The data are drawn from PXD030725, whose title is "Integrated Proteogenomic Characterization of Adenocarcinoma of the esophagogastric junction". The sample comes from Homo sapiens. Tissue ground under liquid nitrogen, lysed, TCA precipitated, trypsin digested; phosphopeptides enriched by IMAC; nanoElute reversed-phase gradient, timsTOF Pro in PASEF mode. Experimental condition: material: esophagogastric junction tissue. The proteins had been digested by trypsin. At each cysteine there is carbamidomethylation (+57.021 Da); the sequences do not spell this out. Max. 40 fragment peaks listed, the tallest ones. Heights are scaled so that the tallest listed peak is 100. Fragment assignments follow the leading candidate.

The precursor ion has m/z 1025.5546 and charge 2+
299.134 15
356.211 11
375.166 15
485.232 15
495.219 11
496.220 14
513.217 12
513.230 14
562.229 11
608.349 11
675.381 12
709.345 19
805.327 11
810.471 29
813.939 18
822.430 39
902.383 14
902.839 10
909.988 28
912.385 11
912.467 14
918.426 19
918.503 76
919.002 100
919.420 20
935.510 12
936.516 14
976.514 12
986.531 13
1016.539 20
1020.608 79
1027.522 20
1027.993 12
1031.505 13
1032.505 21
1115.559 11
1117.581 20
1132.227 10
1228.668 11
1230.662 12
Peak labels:
675.38 → y6
986.53 → y9
1115.56 → y10
1228.67 → y11
918.50 → y17++
513.23 → b5
709.35 → b7
822.43 → b8
935.51 → b9
909.99 → y17-NH3++
495.22 → b5-H2O
485.23 → a5
1016.54 → parent-H2O++
299.13 → internal PNS
919.00 → y17++ isotope
936.52 → b9 isotope
Proposed sequence: VDPNSPVLLEDPVLCALAK
How sure: fairly high, 90%
Elemental formula: C91H152N22O29S; Precursor error: +6.3 ppm; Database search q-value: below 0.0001; Residues whose order the peaks leave open: V1-D2, P3-S5, P6-V7, D11-V13, L14-K19